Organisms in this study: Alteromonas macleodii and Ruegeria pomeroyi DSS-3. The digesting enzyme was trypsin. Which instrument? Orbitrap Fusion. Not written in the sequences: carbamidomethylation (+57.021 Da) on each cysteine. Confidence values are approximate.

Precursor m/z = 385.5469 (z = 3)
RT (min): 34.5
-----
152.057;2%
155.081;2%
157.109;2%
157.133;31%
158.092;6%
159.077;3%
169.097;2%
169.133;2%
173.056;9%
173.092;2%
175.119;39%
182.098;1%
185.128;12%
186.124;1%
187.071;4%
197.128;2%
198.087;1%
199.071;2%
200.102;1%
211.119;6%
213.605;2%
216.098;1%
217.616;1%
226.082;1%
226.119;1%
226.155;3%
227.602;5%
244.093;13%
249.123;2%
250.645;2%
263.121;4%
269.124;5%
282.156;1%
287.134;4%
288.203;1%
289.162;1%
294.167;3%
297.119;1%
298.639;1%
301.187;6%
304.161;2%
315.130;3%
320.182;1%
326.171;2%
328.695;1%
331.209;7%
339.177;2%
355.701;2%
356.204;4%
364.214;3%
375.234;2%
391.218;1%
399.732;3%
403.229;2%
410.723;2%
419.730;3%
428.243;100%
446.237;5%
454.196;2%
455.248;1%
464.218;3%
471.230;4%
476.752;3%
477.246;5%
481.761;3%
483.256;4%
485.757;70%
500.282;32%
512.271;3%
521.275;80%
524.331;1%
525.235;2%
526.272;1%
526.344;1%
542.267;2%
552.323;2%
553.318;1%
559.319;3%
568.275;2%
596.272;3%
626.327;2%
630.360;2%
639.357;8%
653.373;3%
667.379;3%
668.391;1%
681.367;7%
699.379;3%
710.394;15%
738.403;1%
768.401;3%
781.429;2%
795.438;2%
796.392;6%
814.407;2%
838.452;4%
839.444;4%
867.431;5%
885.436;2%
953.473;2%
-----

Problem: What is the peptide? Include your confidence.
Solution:
1) LADGAARPVER, probability 99%

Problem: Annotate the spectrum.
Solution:
ion	m/z
y1	175.119
y2	304.161
y3	403.229
y4	500.282
y4^2	250.645
y5^2	328.695
y6^2	364.214
y7^2	399.732
y8^2	428.243
y9^2	485.757
y10^2	521.275
b2	185.128
y1-18	157.109
y1-17	158.092
y2-17	287.134
y4-17	483.256
y5-17	639.357
y5-17^2	320.182
y6-17	710.394
y6-17^2	355.701
y7-17	781.429
y7-17^2	391.218
y8-17	838.452
y8-17^2	419.730
y9-17	953.473
y9-18^2	476.752
y9-17^2	477.246
y10-18^2	512.271
b10-18^2	481.761
a2	157.133
int(AD-28)	159.077
int(PV-28)	169.133
int(DG)	173.056
int(AD)	187.071
int(PV)	197.128
int(GAA)	200.102
int(ADG)	244.093
int(ADGA)	315.130
int(PVE)	326.171
int(GAAR)	356.204

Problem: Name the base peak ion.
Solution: You are looking at y8^2 at m/z 428.243, which corresponds to the last 8 residues (GAARPVER), charge 2+.